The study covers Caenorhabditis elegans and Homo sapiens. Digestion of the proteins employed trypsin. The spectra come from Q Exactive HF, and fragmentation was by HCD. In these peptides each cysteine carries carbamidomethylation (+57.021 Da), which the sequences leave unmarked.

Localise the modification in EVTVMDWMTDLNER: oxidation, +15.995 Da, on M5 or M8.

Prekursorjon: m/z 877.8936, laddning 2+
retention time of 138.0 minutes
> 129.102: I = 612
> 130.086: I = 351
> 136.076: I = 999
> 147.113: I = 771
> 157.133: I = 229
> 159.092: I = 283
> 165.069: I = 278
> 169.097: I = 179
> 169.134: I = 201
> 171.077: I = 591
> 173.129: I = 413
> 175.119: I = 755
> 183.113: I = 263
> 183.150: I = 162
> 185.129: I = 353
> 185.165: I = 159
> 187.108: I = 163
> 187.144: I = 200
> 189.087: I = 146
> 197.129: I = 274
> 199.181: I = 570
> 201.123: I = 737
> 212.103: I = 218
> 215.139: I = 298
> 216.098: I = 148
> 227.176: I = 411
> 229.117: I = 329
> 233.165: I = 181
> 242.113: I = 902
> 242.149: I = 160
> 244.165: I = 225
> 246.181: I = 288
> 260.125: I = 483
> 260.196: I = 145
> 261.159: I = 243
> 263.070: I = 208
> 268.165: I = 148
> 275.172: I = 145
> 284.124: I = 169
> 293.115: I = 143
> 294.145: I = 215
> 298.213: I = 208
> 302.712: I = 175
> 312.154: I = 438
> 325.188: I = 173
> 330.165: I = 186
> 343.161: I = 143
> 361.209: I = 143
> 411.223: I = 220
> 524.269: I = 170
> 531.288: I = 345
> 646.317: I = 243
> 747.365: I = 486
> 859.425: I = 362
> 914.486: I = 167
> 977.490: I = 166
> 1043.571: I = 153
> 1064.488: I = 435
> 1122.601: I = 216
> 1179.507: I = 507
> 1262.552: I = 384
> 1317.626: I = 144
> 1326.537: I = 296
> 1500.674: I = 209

On the basis of y8 at 1064.488 and y9 at 1179.507, the site that fits is M5, not M8. It is on M5, making the peptide EVTVM[Oxidation]DWMTDLNER.

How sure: 0.99
Marked peaks: {"175.119": "y1", "201.123": "a2", "1179.507": "y9", "747.365": "y6", "312.154": "b3-H2O", "1064.488": "y8", "1262.552": "y10-CH4SO", "531.288": "y4", "229.117": "b2", "1326.537": "y10", "159.092": "imm(W)", "646.317": "y5", "411.223": "b4-H2O", "330.165": "b3", "343.161": "int DLN"}